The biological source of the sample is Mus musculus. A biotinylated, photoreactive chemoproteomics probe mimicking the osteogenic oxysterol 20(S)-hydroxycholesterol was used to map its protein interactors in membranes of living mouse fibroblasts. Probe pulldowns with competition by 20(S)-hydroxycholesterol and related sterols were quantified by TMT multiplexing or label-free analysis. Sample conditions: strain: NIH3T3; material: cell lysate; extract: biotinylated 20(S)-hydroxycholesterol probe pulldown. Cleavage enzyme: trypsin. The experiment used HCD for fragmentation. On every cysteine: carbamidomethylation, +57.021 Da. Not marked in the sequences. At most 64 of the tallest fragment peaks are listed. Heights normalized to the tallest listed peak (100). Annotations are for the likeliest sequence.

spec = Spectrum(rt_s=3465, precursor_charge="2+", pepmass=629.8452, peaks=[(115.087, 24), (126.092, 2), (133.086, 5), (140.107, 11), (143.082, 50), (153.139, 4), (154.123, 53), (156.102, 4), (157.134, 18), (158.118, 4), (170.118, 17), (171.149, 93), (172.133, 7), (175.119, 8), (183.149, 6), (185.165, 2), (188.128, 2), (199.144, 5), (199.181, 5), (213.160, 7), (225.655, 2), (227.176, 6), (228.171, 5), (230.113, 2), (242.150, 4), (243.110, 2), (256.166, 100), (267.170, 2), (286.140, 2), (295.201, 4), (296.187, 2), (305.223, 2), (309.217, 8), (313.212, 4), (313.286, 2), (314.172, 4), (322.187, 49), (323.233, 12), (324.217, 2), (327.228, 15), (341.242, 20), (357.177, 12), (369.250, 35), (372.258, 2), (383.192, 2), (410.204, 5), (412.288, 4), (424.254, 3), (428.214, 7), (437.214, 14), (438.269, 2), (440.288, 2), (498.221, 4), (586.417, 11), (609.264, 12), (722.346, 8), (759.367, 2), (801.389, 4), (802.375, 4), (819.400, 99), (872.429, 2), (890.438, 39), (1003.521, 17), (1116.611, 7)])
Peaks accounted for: 175.119 y(1); 322.187 y(2); 437.214 y(3); 609.264 y(5); 722.346 y(6); 819.400 y(7); 410.204 y(7)++; 890.438 y(8); 1003.521 y(9); 1116.611 y(10); 143.082 b(1); 256.166 b(2); 369.250 b(3); 440.288 b(4); 801.389 y(7)-H2O; 802.375 y(7)-NH3; 872.429 y(8)-H2O; 115.087 a(1); 228.171 a(2); 199.181 internal LL-CO; 227.176 internal LL; 286.140 internal LGD; 383.192 internal PLGD; 498.221 internal PLGDD
Plausible peptides:
- (carb)-VLLAPLGDDFR: 0.90
Modified residues: carbamylation on the N-terminus
Molecular formula: C57H91N15O17
Source protein: Alpha-mannosidase 2 (Man2a1, P27046)
Protein's organism: Mus musculus